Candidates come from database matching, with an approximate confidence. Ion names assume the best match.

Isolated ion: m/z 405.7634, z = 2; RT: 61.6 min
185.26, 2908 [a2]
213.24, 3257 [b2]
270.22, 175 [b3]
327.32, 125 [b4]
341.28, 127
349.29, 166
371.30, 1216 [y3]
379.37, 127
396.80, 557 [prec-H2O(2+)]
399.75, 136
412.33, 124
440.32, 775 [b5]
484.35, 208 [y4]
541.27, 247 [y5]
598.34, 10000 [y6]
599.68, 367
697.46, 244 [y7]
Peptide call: LVGGLPVR - 99%
Mods: none | Molecular formula: C37H67N11O9 | Mass error: -0.1 ppm | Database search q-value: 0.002 | Protein match: 40S ribosomal protein S3 (PAPYR_4798, A0ABQ8ULE9) | Residues: 111-118 | Residues whose order the peaks leave open: P6-R8

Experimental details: Taxon: Paratrimastix pyriformis. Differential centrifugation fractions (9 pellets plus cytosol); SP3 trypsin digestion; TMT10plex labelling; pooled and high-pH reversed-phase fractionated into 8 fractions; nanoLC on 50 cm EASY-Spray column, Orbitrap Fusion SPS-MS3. The sample: material: cells; tmt channels: differential centrifugation subcellular fractions (LOPIT). The protease used was trypsin. Acquisition: CID on Orbitrap Fusion. Low-resolution MS/MS; allow 0.5 m/z on fragment masses.